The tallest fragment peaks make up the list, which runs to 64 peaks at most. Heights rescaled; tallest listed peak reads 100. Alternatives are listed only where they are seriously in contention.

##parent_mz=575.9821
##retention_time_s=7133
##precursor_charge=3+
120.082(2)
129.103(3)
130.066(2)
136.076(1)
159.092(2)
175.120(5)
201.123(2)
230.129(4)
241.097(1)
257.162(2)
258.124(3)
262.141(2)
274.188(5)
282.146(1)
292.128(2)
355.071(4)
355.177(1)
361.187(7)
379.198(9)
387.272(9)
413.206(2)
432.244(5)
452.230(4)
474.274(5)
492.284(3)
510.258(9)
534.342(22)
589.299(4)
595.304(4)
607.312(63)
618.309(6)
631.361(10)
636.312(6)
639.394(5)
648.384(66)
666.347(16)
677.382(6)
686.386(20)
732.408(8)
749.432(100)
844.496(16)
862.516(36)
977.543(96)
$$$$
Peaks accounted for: {"imm(F)": 120.08, "imm(W)": 159.09, "y1": 175.12, "internal SI": 201.12, "a2": 230.13, "y2-NH3": 257.16, "b2": 258.12, "y2": 274.19, "internal PPS": 282.15, "b3": 355.18, "internal PPPS": 379.20, "y3": 387.27, "internal PSID": 413.21, "b4": 452.23, "internal NFLV": 474.27, "internal PPPSI": 492.28, "internal PPSID": 510.26, "y4": 534.34, "internal PPPSID": 607.31, "b6-H2O": 618.31, "y5-NH3": 631.36, "b6": 636.31, "y5": 648.38, "y12-H2O^2": 677.38, "y12^2": 686.39, "y6-NH3": 732.41, "y6": 749.43, "y7": 862.52, "y8": 977.54}
Likeliest peptide: WAPPPSIDLTNFLVR
Match probability: 99%
Next best: nothing close
Mods: none
Elemental formula: C82H124N20O21
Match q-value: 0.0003
Precursor neutral mass: 1724.924 Da
Termini: one end was not made by the enzyme

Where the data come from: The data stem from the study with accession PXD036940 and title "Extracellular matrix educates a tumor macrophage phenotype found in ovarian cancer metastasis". The sample under study is from Homo sapiens. The protein sample was treated with trypsin for digestion. These spectra were measured on Q Exactive.